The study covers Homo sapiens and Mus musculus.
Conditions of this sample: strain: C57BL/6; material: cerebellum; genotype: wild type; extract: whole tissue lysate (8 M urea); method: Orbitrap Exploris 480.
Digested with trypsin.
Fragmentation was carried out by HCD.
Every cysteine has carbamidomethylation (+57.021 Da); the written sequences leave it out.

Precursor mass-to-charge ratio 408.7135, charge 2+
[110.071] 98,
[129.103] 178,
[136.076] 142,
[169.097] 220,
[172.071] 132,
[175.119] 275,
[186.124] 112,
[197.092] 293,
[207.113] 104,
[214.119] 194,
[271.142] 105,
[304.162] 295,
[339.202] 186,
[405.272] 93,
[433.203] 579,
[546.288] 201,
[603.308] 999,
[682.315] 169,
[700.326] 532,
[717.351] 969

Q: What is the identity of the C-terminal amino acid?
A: The residue is arginine (R).

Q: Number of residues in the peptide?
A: Its length is 7 residues.

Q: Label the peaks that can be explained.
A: y1 +R 175.12, y2 +E 304.16, y3 +E 433.20, y4 +I 546.29, y5 +G 603.31, y6 +N 717.35, b2 +VN 214.12, b3 +G 271.14, y6-NH3 700.33, b2-NH3 197.09, a2 186.12, int. NG 172.07

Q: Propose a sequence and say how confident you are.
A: VNGIEER
P(correct): 99%
Other candidates: nothing close

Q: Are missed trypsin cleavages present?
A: Count: 0.